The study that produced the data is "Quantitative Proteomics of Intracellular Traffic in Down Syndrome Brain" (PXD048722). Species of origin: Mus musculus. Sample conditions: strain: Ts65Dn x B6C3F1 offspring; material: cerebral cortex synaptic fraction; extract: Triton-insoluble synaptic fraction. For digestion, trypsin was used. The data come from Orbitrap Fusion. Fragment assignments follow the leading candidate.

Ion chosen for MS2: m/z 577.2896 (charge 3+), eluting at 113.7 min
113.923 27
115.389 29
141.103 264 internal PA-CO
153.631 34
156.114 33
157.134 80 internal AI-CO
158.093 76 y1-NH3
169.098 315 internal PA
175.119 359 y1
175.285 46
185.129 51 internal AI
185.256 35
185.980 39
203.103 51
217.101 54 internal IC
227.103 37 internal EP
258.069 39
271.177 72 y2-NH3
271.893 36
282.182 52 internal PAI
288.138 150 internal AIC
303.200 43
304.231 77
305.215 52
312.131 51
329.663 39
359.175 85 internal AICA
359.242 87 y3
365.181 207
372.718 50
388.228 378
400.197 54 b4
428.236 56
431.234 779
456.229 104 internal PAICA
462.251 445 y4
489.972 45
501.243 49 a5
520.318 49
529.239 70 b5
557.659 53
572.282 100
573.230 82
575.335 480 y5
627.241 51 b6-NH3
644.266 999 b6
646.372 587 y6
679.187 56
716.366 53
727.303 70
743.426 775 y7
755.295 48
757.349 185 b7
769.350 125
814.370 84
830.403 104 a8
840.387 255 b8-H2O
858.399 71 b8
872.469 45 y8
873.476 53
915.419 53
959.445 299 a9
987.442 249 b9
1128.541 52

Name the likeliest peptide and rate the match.
1. AGDREDITEPAICALR (confidence 99%)